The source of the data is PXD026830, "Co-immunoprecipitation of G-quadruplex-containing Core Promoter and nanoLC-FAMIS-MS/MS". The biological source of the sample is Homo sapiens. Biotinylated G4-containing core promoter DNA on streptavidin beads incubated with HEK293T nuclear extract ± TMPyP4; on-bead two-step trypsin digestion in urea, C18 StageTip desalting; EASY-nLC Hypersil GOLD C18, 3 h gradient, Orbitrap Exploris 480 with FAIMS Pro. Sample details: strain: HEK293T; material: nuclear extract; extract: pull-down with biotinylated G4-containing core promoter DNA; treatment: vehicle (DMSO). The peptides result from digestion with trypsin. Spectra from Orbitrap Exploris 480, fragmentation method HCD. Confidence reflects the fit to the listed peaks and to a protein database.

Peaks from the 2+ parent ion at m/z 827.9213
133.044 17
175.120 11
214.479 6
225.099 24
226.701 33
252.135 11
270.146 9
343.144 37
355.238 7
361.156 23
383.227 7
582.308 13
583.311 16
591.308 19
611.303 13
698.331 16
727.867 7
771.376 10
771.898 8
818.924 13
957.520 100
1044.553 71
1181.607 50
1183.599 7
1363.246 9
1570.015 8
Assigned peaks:
- 133.044: immonium C(cam)
- 175.120: y1
- 225.099: int HS
- 343.144: b3-H2O
- 361.156: b3
- 383.227: int SPVV
- 582.308: y10-H2O++
- 591.308: y10++
- 611.303: b5
- 698.331: b6
- 727.867: y12++
- 771.376: y13++
- 818.924: p-H2O++
- 957.520: y8
- 1044.553: y9
- 1181.607: y10
Possible sequences:
1. LSC[Carbamidomethyl]IHSPVVNELMR (99%)
Precursor error: -3.0 ppm
Bonds covered: 7 of 13
Source protein: Nucleolar protein 58 (NOP58, Q9Y2X3)
Protein positions: 104-117
Protein's organism: Homo sapiens
Termini: one end was not made by the enzyme
Order not fixed by the main ion series: P7-M13